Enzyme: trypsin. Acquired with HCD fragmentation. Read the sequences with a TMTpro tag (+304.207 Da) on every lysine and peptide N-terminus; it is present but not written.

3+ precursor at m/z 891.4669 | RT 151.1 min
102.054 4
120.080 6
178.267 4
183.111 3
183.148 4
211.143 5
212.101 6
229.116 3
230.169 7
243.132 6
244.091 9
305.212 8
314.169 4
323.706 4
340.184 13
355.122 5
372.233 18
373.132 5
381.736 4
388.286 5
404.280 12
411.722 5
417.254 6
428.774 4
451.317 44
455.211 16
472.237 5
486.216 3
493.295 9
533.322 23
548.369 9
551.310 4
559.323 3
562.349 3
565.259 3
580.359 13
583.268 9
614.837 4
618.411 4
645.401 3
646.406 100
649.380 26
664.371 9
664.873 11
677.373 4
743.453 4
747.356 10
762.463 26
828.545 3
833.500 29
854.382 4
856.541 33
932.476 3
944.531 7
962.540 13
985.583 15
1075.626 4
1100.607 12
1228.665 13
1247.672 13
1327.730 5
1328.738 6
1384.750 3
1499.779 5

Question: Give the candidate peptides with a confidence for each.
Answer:
* VELPLEDQVGDLEALS[Phospho]EK [very strong, 99%]

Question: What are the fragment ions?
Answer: {"E immonium": 102.05, "LP-CO internal": 183.15, "LP internal": 211.14, "DL internal": 229.12, "EL internal": 243.13, "DQ internal": 244.09, "intact tag": 305.21, "LEA internal": 314.17, "ELP internal": 340.18, "EDQ-H2O internal": 355.12, "EDQ internal": 373.13, "y_4-H3PO4(2+)": 381.74, "b_1": 404.28, "y_5-H3PO4(2+)": 417.25, "y_1": 451.32, "PLED internal": 455.21, "LEDQ internal": 486.22, "b_2": 533.32, "y_2-H2O": 562.35, "y_2": 580.36, "PLEDQ internal": 583.27, "a_3": 618.41, "b_3": 646.41, "y_3-H3PO4": 649.38, "b_4": 743.45, "y_3": 747.36, "y_4-H3PO4": 762.46, "a_5": 828.55, "y_5-H3PO4": 833.50, "b_5": 856.54, "y_6-H3PO4": 962.54, "b_6": 985.58, "y_7-H3PO4": 1075.63, "b_7": 1100.61, "b_8": 1228.67, "y_9-H3PO4": 1247.67, "b_9": 1327.73, "b_9 13C": 1328.74, "b_10": 1384.75, "b_11": 1499.78}

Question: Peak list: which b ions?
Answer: b1, b2, b3, b4, b5, b6, b7, b8, b9, b10 and b11.